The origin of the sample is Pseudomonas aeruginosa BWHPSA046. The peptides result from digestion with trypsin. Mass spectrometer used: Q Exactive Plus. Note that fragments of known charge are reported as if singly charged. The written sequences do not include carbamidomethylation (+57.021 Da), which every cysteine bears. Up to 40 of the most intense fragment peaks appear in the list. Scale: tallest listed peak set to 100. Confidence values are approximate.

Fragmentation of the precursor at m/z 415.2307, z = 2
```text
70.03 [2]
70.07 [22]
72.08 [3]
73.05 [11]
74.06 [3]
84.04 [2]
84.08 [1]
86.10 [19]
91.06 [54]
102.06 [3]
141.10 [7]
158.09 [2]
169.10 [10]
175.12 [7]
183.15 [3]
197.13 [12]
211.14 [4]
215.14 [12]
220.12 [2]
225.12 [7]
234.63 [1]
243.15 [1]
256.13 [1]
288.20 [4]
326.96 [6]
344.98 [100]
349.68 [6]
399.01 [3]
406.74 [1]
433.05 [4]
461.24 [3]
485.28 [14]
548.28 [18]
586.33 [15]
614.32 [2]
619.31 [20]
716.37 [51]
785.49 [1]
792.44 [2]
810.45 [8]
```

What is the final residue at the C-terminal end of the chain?
The residue is arginine (R).

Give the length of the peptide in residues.
Its length is 9 residues.

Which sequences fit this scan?
IPASGASAR - confident

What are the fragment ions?
mz,ion
70.07,imm P
86.10,imm L/I
158.09,y1-NH3
175.12,y1
183.15,a2
211.14,b2
256.13,int(PAS)
349.68,y8-H2O^2
461.24,y5
548.28,y6
619.31,y7
716.37,y8

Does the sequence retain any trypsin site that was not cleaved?
Zero missed sites.